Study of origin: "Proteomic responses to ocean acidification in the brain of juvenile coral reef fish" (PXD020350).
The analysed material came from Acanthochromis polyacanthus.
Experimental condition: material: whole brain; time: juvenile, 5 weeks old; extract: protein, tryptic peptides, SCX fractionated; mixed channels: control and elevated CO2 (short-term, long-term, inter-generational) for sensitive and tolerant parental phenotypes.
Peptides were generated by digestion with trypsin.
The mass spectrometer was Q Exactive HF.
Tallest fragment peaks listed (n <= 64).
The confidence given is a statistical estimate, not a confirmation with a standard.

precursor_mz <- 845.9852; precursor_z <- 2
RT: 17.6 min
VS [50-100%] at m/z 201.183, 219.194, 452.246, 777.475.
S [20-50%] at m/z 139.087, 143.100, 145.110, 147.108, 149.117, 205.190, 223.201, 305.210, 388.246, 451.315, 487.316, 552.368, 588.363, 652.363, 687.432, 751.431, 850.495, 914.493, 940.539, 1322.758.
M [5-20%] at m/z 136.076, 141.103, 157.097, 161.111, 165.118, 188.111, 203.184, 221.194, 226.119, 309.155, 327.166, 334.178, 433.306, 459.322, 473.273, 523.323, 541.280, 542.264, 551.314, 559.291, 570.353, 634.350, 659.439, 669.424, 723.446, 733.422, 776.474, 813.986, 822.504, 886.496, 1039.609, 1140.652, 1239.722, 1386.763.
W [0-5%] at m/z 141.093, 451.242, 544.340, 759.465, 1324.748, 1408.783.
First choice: (+304.21)-M(+15.99)VTVYPQTK(+304.21)
Conf.: secure, 99%
Formula: C62[13C]14H127N17[15N]2O21S
Monoisotopic mass: 1689.9585 Da
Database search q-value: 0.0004
Observed mass: 1689.956 Da
Order not shown by the fragments: P6-Q7
Identified fragments: {"y1": 451.32, "y2": 552.37, "y4": 777.48, "y5": 940.54, "y6": 1039.61, "y7": 1140.65, "y8": 1239.72, "b1": 452.25, "b2": 551.31, "b3": 652.36, "b4": 751.43, "b5": 914.49, "y1-18": 433.31, "y4-18": 759.47, "b2-64": 487.32, "b3-64": 588.36, "b3-18": 634.35, "b4-64": 687.43, "b4-18": 733.42, "b5-64": 850.50, "a2": 523.32, "a5": 886.50, "precursor-64(2+)": 813.99, "internal PQT-18": 309.16, "internal PQT": 327.17, "immonium Y": 136.08, "whole tag": 305.21}